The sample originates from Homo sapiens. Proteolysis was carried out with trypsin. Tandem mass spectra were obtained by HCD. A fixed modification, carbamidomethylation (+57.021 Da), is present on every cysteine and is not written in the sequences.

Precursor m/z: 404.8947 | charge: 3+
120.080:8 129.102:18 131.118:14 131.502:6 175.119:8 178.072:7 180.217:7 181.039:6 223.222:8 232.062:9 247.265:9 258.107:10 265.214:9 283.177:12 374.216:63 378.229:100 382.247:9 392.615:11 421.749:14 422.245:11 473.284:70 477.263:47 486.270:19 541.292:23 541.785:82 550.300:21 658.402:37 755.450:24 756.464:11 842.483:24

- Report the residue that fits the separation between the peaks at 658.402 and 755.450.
  They sit 97.048 apart, and that matches proline (P) (residue mass 97.053).

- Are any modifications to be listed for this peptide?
  Negative.

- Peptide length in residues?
  Residue count: 12.

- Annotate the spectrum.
  - y8^2, 378.229
- y11-NH3^2, 541.785
- y5, 473.284
- y4, 374.216
- y10-H2O^2, 477.263
- y7, 658.402
- y8, 755.450
- y9, 842.483
- y11-H2O^2, 541.292
- y11^2, 550.300
- y10^2, 486.270
- y9^2, 421.749
- internal-PGK, 283.177
- internal-QE, 258.107
- internal-PGKV, 382.247
- y1, 175.119

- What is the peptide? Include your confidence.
  IQESPGKVAAGR
How sure: confident

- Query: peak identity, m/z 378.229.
  The m/z 378.229 peak is y8^2, meaning the last 8 residues (PGKVAAGR), charge 2+.